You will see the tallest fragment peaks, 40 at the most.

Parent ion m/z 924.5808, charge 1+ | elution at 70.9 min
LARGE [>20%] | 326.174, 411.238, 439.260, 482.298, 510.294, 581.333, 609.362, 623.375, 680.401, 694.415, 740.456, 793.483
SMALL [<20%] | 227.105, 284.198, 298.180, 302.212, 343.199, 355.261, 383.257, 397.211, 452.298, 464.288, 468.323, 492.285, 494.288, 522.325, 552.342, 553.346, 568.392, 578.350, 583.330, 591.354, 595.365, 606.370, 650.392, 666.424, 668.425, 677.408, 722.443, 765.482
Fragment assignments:
m/z 302.212: y3 +AVI
m/z 740.456: y7
m/z 510.294: b5
m/z 623.375: b6 +L
m/z 694.415: b7 +A
m/z 793.483: b8 +V
m/z 284.198: y3-H2O
m/z 722.443: y7-H2O
m/z 492.285: b5-H2O
m/z 482.298: a5
m/z 666.424: a7
m/z 765.482: a8
m/z 227.105: int. PE
m/z 326.174: int. PEV
m/z 439.260: int. LPEV
m/z 609.362: int. PEVLAV
Best hit: ALPEVLAVI
Chance of being right: 0.80
Lower-ranked matches: PEVLAVIAI [0.15]
More than one sequence is compatible with the scan.
Measured neutral mass: 923.574 Da

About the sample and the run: Sample from Homo sapiens. The study asks how interferon-alpha changes the HLA class I peptide repertoire presented by pancreatic beta cells, relevant to type 1 diabetes. This dataset holds the validation arm: HLA-I-bound peptides eluted from untreated primary human islet preparations from two non-diabetic donors, each injected twice. Sample details: material: pancreatic islets; clinical group: non-diabetic donor; treatment: none (untreated); extract: HLA class I-bound peptides (W6/32 immunoprecipitation). The samples were not digested with a protease. Recorded on timsTOF SCP.